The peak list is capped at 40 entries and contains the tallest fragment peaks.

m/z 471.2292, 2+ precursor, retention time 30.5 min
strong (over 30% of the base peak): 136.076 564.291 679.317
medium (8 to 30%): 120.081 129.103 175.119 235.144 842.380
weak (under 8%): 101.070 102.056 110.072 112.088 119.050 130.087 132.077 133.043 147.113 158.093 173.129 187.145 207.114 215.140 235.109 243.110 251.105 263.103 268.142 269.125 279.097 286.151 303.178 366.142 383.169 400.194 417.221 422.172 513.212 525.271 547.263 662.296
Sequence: VYDFNQR (99%)
Modified residues: none
Error: +3.8 ppm
Explained intensity: 86%
Neutral mass: 940.444 Da
Order not fixed by the main ion series: none
Ions assigned:
  136.08 Y immonium
  679.32 y5
  564.29 y4
  235.14 a2
  842.38 y6
  175.12 y1
  120.08 F immonium
  235.11 internal DF-CO
  400.19 y3-NH3
  286.15 y2-NH3
  158.09 y1-NH3
  417.22 y3
  547.26 y4-NH3
  279.10 internal YD
  662.30 y5-NH3
  303.18 y2
  263.10 internal DF
  112.09 R-NH3 immonium
  101.07 Q immonium
  243.11 internal NQ
  251.11 internal YD-CO

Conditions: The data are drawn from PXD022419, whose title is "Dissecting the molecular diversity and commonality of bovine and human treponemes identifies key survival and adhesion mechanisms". The peptides come from proteins digested with trypsin. Spectra were acquired on Q Exactive.